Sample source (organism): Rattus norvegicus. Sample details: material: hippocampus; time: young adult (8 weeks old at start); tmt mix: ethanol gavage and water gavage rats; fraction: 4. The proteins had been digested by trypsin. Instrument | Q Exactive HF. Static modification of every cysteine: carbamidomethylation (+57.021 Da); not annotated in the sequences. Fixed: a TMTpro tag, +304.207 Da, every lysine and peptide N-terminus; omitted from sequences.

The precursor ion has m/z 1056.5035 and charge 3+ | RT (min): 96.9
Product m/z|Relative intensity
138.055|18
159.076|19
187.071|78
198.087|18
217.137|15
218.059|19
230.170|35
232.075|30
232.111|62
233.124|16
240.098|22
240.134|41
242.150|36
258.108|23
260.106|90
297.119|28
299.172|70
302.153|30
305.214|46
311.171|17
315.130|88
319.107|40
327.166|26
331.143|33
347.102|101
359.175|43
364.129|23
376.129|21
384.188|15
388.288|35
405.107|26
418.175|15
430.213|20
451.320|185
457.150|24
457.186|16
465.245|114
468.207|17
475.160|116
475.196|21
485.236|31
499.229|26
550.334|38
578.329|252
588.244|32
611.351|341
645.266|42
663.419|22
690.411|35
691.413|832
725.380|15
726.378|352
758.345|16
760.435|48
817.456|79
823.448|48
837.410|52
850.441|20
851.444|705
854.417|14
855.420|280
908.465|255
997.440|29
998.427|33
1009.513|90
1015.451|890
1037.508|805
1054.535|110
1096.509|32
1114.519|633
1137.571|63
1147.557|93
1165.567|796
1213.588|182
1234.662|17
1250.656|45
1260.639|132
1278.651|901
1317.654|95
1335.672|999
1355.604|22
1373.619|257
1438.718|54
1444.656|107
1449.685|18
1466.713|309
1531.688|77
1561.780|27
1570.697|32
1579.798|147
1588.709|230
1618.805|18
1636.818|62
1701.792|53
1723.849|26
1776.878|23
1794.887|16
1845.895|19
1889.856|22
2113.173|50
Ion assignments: 451.320 y_1 +K; 611.351 y_2 +C; 726.378 y_3 +D; 855.420 y_4 +E; 1015.451 y_5 +C; 1114.519 y_6 +V; 1213.588 y_7 +V; 1373.619 y_8 +C; 1444.656 y_9 +A; 1531.688 y_10 +S; 1588.709 y_11 +G; 1701.792 y_12 +L; 1889.856 y_14 +GM; 465.245 b_1 +C; 578.329 b_2 +I; 691.413 b_3 +L; 851.444 b_4 +C; 908.465 b_5 +G; 1037.508 b_6 +E; 1165.567 b_7 +Q; 1278.651 b_8 +L; 1335.672 b_9 +G; 1466.713 b_10 +M; 1579.798 b_11 +L; 1636.818 b_12 +G; 1723.849 b_13 +S; 1794.887 b_14 +A; 837.410 y_4-H2O; 997.440 y_5-H2O; 998.427 y_5-NH3; 499.229 y_5-H2O^2+; 1096.509 y_6-H2O; 1355.604 y_8-H2O; 1570.697 y_11-H2O; 1147.557 b_7-H2O; 1260.639 b_8-H2O; 1317.654 b_9-H2O; 1449.685 b_10-NH3; 1561.780 b_11-H2O; 1618.805 b_12-H2O; 1776.878 b_14-H2O; 550.334 a_2; 663.419 a_3; 823.448 a_4; 1009.513 a_6; 1137.571 a_7; 1250.656 a_8; 1438.718 a_10; 159.076 SA internal; 187.071 GE internal; 218.059 CG internal; 232.075 AC internal; 232.111 CV-CO internal; 240.098 EQ-H2O internal; 242.150 QL internal; 258.108 EQ internal; 260.106 CV internal; 297.119 GEQ-H2O internal; 299.172 QLG internal; 302.153 LGM internal; 315.130 GEQ internal; 319.107 SAC internal; 331.143 LCG internal; 347.102 CGE internal; 359.175 CVV internal; 376.129 GSAC internal; 405.107 CED internal; 418.175 SACV internal; 430.213 QLGM internal; 475.160 CGEQ internal; 305.214 whole tag
Putative peptide: CILCGEQLGMLGSACVVCEDCK (99%)
PTMs: only the fixed ones
Molecular formula: C117[13C]14H221N31[15N]4O42S6
Precursor error: -0.7 ppm
Share of listed intensity explained: 93%
Protein: Rabphilin-3A (Rph3a, P47709)
Location: 94-115
Taxon: Rattus norvegicus
Observed mass: 3166.489 Da
Order taken from the database: none